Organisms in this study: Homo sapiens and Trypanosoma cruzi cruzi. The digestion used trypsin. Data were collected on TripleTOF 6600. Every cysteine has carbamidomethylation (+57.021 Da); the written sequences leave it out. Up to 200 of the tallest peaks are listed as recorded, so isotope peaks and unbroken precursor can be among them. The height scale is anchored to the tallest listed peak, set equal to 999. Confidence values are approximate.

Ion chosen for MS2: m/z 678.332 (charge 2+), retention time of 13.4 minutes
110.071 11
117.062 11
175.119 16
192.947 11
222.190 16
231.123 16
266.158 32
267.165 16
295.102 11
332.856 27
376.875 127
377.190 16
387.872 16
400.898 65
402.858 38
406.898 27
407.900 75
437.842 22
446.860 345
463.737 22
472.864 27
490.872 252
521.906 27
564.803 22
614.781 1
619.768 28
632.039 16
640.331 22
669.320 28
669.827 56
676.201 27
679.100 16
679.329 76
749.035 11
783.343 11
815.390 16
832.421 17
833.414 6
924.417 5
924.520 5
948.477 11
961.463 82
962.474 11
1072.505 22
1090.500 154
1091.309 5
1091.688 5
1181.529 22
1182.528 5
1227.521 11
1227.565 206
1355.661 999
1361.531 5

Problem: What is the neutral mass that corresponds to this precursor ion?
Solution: In daltons, 1354.649, from (m/z − 1.00728) × 2.

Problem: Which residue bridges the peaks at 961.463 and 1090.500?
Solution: gap=129.037; residue=glutamate (E); residue mass=129.043

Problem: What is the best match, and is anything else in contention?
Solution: KHEEEEAKAER
Est. probability: 0.99

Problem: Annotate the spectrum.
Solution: [(110.071, "Imm-H"), (175.119, "y1"), (266.158, "b2"), (377.190, "b3-H2O"), (669.320, "parent-H2O²⁺"), (669.827, "parent-NH3²⁺"), (815.390, "y7-NH3"), (832.421, "y7"), (961.463, "y8"), (962.474, "y8 isotope"), (1072.505, "y9-H2O"), (1090.500, "y9"), (1181.529, "b10"), (1182.528, "b10 isotope"), (1227.565, "y10"), (1355.661, "parent")]

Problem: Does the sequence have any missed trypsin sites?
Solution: 2 found, after K1 and K8.

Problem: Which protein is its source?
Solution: Proteasome subunit alpha type-4 (PSMA4, P25789, Homo sapiens), residues 239 to 249.